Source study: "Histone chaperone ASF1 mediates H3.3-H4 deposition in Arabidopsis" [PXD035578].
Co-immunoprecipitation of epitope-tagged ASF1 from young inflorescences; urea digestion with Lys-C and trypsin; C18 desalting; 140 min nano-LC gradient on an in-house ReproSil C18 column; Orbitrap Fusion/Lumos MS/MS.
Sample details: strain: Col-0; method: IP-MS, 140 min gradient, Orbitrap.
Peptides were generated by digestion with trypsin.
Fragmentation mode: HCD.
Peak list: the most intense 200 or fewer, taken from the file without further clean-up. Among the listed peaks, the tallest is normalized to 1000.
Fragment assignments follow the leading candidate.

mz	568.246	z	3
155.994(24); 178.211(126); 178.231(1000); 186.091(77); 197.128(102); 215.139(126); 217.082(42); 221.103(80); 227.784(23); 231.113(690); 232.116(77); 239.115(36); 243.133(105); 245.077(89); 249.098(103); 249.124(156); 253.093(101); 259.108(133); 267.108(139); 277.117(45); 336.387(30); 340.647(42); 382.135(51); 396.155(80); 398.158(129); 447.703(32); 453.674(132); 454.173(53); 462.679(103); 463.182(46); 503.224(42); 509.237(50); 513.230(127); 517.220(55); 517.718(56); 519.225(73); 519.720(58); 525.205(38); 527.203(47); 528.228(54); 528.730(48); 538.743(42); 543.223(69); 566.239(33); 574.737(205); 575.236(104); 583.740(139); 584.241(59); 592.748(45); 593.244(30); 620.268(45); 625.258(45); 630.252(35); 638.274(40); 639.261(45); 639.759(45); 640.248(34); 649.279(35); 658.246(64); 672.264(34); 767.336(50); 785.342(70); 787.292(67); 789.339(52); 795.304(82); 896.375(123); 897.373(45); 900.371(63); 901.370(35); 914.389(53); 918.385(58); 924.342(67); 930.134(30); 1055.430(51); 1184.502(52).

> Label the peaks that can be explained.
513.230 -> y4+, 789.339 -> y6+, 918.385 -> y7+, 1055.430 -> y8+, 528.228 -> y8++, 1184.502 -> y9+, 592.748 -> y9++, 649.279 -> y10++, 277.117 -> b2+, 785.342 -> b6+, 914.389 -> b7+, 243.133 -> y2-H2O+, 900.371 -> y7-H2O+, 519.225 -> y8-H2O++, 583.740 -> y9-H2O++, 259.108 -> b2-H2O+, 767.336 -> b6-H2O+, 896.375 -> b7-H2O+, 249.124 -> a2+, 382.135 -> int. EHD, 509.237 -> int. EIEH, 543.223 -> int. EHEF, 528.730 -> y8++ isotope, 584.241 -> y9-H2O++ isotope, 593.244 -> y9++ isotope, 897.373 -> b7-H2O+ isotope, 901.370 -> y7-H2O+ isotope

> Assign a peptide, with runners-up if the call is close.
* EFEIEHEFEHDEL [0.99]

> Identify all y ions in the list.
y4, y6, y7, y8, y9 and y10.

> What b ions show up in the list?
b2, b6 and b7.

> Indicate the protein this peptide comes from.
Beta-glucosidase 20 (BGLU20, Q84WV2), residues 523 to 535 (shared; other genes: 3).